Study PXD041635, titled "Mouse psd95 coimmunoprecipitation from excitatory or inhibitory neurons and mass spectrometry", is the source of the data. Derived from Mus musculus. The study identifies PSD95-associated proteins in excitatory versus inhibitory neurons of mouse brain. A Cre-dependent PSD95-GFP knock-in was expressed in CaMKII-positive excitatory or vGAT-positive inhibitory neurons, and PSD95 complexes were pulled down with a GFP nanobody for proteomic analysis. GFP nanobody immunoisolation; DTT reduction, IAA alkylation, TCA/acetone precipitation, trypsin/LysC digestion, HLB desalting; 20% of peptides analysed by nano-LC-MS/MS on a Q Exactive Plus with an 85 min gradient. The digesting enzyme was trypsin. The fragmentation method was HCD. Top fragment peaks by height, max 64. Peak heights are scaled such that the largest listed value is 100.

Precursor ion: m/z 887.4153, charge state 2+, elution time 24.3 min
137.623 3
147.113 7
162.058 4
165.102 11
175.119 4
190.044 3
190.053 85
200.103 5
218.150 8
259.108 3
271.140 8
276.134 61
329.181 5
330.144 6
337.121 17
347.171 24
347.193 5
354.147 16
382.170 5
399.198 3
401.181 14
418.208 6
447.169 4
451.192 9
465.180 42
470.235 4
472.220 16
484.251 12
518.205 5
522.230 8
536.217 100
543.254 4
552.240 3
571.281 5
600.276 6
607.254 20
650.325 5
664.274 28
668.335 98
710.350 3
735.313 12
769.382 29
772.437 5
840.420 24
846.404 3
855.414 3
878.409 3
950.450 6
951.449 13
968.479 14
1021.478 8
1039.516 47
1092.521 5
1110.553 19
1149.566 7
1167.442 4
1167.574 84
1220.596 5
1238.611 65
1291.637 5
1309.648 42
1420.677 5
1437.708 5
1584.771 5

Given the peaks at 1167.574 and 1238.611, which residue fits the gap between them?
With a residue mass of 71.037, alanine (A) matches the gap of 71.037.

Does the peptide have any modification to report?
Yes, report acetylation on the N-terminus and oxidation on M1.

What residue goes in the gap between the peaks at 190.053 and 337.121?
The residue mass of phenylalanine (F) is 147.068, which matches the gap of 147.068.

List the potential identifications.
1. [+42.0106]-M[+15.9949]FQAAGAAQATPSHEAK (99%)

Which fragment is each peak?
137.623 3 unassigned
147.113 7 y1
162.058 4 a1
165.102 11 unassigned
175.119 4 unassigned
190.044 3 unassigned
190.053 85 b1
200.103 5 int. QA
218.150 8 y2
259.108 3 unassigned
271.140 8 int. QAA
276.134 61 int. FQ
329.181 5 y3-18
330.144 6 unassigned
337.121 17 b2
347.171 24 int. FQA
347.193 5 y3
354.147 16 unassigned
382.170 5 unassigned
399.198 3 unassigned
401.181 14 b3-64
418.208 6 int. FQAA
447.169 4 b3-18
451.192 9 int. PSHE
465.180 42 b3
470.235 4 unassigned
472.220 16 b4-64
484.251 12 y4
518.205 5 b4-18
522.230 8 int. PSHEA
536.217 100 b4
543.254 4 b5-64
552.240 3 unassigned
571.281 5 y5
600.276 6 b6-64
607.254 20 b5
650.325 5 y6-18
664.274 28 b6
668.335 98 y6
710.350 3 y15-18^2
735.313 12 b7
769.382 29 y7
772.437 5 unassigned
840.420 24 y8
846.404 3 unassigned
855.414 3 precursor-64^2
878.409 3 precursor-18^2
950.450 6 unassigned
951.449 13 y9-17
968.479 14 y9
1021.478 8 unassigned
1039.516 47 y10
1092.521 5 unassigned
1110.553 19 y11
1149.566 7 y12-18
1167.442 4 unassigned
1167.574 84 y12
1220.596 5 y13-18
1238.611 65 y13
1291.637 5 y14-18
1309.648 42 y14
1420.677 5 y15-17
1437.708 5 y15
1584.771 5 y16

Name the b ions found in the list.
b1, b2, b3, b4, b5, b6 and b7.